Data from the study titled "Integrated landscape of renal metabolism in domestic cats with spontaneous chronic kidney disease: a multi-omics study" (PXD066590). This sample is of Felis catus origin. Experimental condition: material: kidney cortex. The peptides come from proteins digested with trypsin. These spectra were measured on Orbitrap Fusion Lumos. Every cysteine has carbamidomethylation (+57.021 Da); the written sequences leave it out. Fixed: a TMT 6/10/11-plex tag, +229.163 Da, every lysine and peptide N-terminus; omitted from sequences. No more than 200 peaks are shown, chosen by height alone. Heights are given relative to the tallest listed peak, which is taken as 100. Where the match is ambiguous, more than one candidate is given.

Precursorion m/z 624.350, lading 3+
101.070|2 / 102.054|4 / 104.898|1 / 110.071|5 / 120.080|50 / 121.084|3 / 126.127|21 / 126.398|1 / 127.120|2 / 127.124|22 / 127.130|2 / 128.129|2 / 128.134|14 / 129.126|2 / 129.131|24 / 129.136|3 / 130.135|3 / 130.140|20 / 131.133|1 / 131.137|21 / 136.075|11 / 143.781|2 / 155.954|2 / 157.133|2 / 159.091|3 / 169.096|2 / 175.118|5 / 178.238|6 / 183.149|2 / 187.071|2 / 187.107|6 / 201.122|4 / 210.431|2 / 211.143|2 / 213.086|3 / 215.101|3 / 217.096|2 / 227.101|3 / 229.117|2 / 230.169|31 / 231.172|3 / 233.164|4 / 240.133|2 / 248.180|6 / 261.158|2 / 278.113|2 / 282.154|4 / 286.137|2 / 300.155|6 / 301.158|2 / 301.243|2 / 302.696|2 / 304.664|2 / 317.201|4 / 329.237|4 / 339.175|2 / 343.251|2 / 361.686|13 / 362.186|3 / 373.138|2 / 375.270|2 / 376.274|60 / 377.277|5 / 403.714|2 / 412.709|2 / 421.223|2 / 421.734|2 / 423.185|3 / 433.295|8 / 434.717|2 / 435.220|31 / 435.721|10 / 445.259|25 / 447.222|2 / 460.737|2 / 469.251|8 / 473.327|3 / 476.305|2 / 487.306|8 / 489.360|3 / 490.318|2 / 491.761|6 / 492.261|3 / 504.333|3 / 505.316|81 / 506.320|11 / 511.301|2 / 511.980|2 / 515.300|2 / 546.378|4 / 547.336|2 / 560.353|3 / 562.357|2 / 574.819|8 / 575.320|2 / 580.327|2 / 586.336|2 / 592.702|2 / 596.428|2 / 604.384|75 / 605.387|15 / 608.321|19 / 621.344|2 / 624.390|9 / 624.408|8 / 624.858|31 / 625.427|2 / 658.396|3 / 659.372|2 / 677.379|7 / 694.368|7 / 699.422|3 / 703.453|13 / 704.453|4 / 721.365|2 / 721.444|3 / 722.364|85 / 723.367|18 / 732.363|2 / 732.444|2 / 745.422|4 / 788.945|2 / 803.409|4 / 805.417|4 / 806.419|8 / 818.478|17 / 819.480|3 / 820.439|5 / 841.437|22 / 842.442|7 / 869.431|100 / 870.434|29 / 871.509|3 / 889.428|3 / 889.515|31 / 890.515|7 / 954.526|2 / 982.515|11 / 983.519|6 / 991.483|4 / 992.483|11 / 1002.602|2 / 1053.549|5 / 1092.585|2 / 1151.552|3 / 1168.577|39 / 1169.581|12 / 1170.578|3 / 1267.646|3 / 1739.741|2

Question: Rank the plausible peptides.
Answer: SQYNFIADVVEK
Reliability: 0.99

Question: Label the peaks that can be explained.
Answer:
376.274	y1
505.316	y2
604.384	y3
302.696	y3++
703.453	y4
818.478	y5
889.515	y6
1002.602	y7
317.201	b1
445.259	b2
608.321	b3
722.364	b4
869.431	b5
982.515	b6
1053.549	b7
1168.577	b8
1267.646	b9
487.306	y2-H2O
871.509	y6-H2O
1151.552	b8-NH3
580.327	a3
694.368	a4
841.437	a5
954.526	a6
187.071	internal-AD
187.107	internal-DV-CO
201.122	internal-VE-CO
215.101	internal-DV
229.117	internal-VE
233.164	internal-FI-CO
261.158	internal-FI
278.113	internal-YN
286.137	internal-ADV
300.155	internal-IAD
447.222	internal-FIAD
101.070	Q immonium
102.054	E immonium
120.080	F immonium
136.075	Y immonium
230.169	whole tag
126.127	reporter ion
127.120	reporter ion
127.124	reporter ion
127.130	reporter ion
128.129	reporter ion
128.134	reporter ion
129.126	reporter ion
129.131	reporter ion
129.136	reporter ion
130.135	reporter ion
130.140	reporter ion
131.133	reporter ion
131.137	reporter ion
121.084	F immonium isotope
231.172	whole tag isotope
301.158	internal-IAD isotope
377.277	y1 isotope
506.320	y2 isotope
605.387	y3 isotope
704.453	y4 isotope
723.367	b4 isotope
819.480	y5 isotope
842.442	a5 isotope
870.434	b5 isotope
890.515	y6 isotope
983.519	b6 isotope
1169.581	b8 isotope
1170.578	b8 2nd isotope

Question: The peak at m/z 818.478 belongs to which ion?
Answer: The signal at m/z 818.478 is annotated y5: the last 5 residues (DVVEK), charge 1+.

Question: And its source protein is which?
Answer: PDZ domain-containing protein (HTRA2, A0ABI7YKA2), residues 145 to 156.